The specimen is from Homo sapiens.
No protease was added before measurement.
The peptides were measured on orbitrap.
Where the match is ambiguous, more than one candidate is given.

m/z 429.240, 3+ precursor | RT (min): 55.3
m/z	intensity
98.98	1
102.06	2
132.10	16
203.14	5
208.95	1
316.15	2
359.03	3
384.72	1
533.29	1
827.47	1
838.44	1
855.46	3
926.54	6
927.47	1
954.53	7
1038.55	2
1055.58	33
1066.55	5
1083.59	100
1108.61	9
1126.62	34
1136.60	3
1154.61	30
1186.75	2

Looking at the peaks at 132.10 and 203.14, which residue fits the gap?
Subtraction gives 71.04, which matches the residue mass of alanine (A) (71.04).

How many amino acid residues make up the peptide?
It has 11 residues.

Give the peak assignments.
132.10 y1 +L
203.14 y2 +A
384.72 b6^2
855.46 b7 +S
954.53 b8 +V
1154.61 b10 +EA
838.44 b7-NH3
1066.55 b9-NH3
533.29 b9-H2O^2
1136.60 b10-H2O
827.47 a7
926.54 a8
1126.62 a10
316.15 int(SVE)
102.06 immonium E

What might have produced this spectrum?
RPQMVRSVEAL - 0.99

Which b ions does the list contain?
b6, b7, b8 and b10.